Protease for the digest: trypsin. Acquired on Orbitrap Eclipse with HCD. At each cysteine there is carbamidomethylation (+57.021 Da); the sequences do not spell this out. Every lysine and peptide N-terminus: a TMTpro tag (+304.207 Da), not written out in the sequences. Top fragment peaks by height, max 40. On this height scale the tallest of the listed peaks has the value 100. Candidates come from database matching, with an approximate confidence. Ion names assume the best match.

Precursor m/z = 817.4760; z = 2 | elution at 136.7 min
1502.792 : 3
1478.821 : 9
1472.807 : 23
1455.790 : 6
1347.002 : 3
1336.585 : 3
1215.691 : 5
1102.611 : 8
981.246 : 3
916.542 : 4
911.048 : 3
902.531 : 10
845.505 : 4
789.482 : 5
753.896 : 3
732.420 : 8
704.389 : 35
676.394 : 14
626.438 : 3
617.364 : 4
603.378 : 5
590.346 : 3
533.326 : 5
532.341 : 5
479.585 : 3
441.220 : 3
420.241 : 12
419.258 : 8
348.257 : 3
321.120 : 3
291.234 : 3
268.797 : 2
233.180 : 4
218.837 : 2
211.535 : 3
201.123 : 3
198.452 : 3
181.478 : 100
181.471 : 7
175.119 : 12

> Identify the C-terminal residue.
Arginine, written R.

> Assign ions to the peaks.
y1 +R at 175.119, y5 at 617.364, y8 +LAT at 902.531, y10 +AE at 1102.611, y11 +I at 1215.691, b1 +N at 419.258, b2 +I at 532.341, b3 +A at 603.378, b4 +E at 732.420, b5 +L at 845.505, b6 +A at 916.542

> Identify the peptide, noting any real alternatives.
NIAELATLSLER
Confidence in the match: 99%
Lower-ranked matches: none in contention